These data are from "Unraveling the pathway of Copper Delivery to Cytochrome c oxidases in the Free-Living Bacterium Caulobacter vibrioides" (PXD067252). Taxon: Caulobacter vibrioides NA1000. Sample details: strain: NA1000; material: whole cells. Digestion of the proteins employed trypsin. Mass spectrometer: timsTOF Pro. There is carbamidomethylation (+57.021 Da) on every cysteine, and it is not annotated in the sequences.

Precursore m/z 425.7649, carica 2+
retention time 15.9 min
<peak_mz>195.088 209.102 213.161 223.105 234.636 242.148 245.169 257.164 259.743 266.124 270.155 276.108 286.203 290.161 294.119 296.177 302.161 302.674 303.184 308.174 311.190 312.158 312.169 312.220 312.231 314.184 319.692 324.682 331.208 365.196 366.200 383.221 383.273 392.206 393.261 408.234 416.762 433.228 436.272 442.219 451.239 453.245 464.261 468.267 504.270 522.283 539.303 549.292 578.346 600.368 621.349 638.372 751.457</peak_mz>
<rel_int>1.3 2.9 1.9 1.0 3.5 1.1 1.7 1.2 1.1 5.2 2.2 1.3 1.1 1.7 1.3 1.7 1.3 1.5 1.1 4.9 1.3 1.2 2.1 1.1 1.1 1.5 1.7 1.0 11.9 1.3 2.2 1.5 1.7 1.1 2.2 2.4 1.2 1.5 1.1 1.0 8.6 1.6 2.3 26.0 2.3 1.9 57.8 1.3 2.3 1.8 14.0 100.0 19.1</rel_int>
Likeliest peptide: VIVAHGVR [firm]
PTMs: none
Chemical formula: C38H67N13O9
Monoisotopic mass: 849.5185 Da
Error: -3.8 ppm
Explained intensity: 84%
Bonds covered: 5 of 7
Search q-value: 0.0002
Species: Caulobacter vibrioides
Order not shown by the fragments: G6-R8
Identified fragments: y6 at 638.372, y5 at 539.303, y4 at 468.267, y7 at 751.457, y6-NH3 at 621.349, y3 at 331.208, y4-NH3 at 451.239, internal AHG at 266.124, internal VAH at 308.174, y4++ at 234.636, internal AH at 209.102, y5++ at 270.155, y5-NH3 at 522.283, b2 at 213.161, y6++ at 319.692, y3-NH3 at 314.184, internal HG at 195.088, y2-NH3 at 257.164, precursor-H2O++ at 416.762, b3 at 312.231